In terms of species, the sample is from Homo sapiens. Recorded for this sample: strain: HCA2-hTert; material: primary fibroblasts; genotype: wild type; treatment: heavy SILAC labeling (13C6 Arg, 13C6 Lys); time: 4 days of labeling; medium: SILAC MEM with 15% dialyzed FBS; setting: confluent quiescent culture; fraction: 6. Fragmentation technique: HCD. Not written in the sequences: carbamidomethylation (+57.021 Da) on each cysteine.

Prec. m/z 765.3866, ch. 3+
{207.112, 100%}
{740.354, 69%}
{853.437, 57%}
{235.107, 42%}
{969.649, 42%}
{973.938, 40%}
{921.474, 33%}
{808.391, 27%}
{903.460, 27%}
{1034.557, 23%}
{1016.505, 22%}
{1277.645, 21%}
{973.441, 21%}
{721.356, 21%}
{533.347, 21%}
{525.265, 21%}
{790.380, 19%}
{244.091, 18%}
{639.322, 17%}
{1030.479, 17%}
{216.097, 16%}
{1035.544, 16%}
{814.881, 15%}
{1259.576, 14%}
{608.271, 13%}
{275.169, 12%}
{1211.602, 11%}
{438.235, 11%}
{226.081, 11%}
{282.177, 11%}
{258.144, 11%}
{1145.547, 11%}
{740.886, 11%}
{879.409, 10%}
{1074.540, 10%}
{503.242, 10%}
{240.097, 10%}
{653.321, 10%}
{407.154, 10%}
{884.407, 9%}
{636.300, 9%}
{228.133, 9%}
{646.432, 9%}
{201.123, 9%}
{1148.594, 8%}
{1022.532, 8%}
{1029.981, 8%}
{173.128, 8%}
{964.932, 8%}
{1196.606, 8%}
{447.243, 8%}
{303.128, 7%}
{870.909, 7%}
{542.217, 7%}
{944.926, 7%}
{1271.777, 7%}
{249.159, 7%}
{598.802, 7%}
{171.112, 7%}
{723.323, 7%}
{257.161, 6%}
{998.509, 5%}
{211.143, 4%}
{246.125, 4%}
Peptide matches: {"LGDNAHLSIINEYLSQSYQK at M+1": "probable, 90%"}
Monoisotopic mass: 2292.1386 Da; Matched intensity: 53%; Cleavages seen: 14 of 19; Species: Homo sapiens; Measured neutral mass: 2293.138 Da (M+1 peak)
What each peak is:
{207.112, 100%} [n/a]
{740.354, 69%} [y6]
{853.437, 57%} [y7]
{235.107, 42%} [n/a]
{969.649, 42%} [n/a]
{973.938, 40%} [n/a]
{921.474, 33%} [b9]
{808.391, 27%} [b8]
{903.460, 27%} [b9-H2O]
{1034.557, 23%} [b10]
{1016.505, 22%} [y8]
{1277.645, 21%} [b12]
{973.441, 21%} [n/a]
{721.356, 21%} [b7]
{533.347, 21%} [n/a]
{525.265, 21%} [y4]
{790.380, 19%} [b8-H2O]
{244.091, 18%} [internal-NE]
{639.322, 17%} [b12 2+]
{1030.479, 17%} [n/a]
{216.097, 16%} [internal-SQ]
{1035.544, 16%} [n/a]
{814.881, 15%} [n/a]
{1259.576, 14%} [y10]
{608.271, 13%} [b6]
{275.169, 12%} [y2]
{1211.602, 11%} [n/a]
{438.235, 11%} [y3]
{226.081, 11%} [internal-NE-H2O]
{282.177, 11%} [n/a]
{258.144, 11%} [a3]
{1145.547, 11%} [y9]
{740.886, 11%} [n/a]
{879.409, 10%} [n/a]
{1074.540, 10%} [n/a]
{503.242, 10%} [n/a]
{240.097, 10%} [n/a]
{653.321, 10%} [y5]
{407.154, 10%} [internal-NEY]
{884.407, 9%} [n/a]
{636.300, 9%} [y5-NH3]
{228.133, 9%} [internal-IN]
{646.432, 9%} [n/a]
{201.123, 9%} [internal-LS]
{1148.594, 8%} [b11]
{1022.532, 8%} [n/a]
{1029.981, 8%} [n/a]
{173.128, 8%} [internal-LS-CO]
{964.932, 8%} [n/a]
{1196.606, 8%} [n/a]
{447.243, 8%} [n/a]
{303.128, 7%} [internal-SQS]
{870.909, 7%} [n/a]
{542.217, 7%} [n/a]
{944.926, 7%} [n/a]
{1271.777, 7%} [n/a]
{249.159, 7%} [n/a]
{598.802, 7%} [n/a]
{171.112, 7%} [b2]
{723.323, 7%} [y6-NH3]
{257.161, 6%} [y2-H2O]
{998.509, 5%} [n/a]
{211.143, 4%} [n/a]
{246.125, 4%} [n/a]